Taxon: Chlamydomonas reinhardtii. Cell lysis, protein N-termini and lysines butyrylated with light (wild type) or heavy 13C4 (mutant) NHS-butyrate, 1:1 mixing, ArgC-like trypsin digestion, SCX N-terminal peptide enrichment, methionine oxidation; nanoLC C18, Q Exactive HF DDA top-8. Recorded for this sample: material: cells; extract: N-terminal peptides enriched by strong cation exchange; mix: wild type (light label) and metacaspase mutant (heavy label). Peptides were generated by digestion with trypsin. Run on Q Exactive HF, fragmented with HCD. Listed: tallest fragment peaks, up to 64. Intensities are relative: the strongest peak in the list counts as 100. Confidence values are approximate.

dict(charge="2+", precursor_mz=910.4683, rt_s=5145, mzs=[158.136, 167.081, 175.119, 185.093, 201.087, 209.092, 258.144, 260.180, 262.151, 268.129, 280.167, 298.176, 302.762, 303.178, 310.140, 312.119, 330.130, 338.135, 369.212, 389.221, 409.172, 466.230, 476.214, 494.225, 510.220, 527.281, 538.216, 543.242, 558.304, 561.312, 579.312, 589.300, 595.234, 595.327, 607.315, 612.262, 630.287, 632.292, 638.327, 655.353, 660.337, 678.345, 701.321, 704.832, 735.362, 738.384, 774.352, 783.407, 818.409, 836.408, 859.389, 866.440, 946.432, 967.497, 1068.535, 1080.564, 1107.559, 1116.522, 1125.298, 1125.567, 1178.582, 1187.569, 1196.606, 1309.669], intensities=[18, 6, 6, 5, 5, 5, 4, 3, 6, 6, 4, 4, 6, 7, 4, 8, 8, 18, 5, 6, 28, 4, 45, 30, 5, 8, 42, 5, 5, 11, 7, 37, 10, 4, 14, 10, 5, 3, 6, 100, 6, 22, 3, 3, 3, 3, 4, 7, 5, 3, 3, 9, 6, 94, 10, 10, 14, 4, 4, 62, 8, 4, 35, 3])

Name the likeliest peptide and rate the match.
QPTPSLAGTPSQPPAQSR
Confidence: 99%

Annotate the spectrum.
167.081 internal-PS-H2O, 175.119 y1, 185.093 internal-PS, 209.092 b2-NH3, 262.151 y2, 280.167 internal-PSL-H2O, 298.176 internal-PSL, 310.140 b3-NH3, 369.212 internal-PSLA, 494.225 b5-NH3, 527.281 internal-PSLAGT, 558.304 y5, 607.315 b6-NH3, 638.327 y6-NH3, 655.353 y6, 678.345 b7-NH3, 735.362 b8-NH3, 738.384 y15-H2O++, 783.407 y7, 836.408 b9-NH3, 967.497 y9, 1068.535 y10, 1107.559 y11-H2O, 1125.567 y11, 1178.582 y12-H2O, 1196.606 y12

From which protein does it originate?
CCDC81 HU domain-containing protein (CHLRE_03g162950v5, A0A2K3DWI7), residues 618 to 635.

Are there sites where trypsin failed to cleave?
None were missed.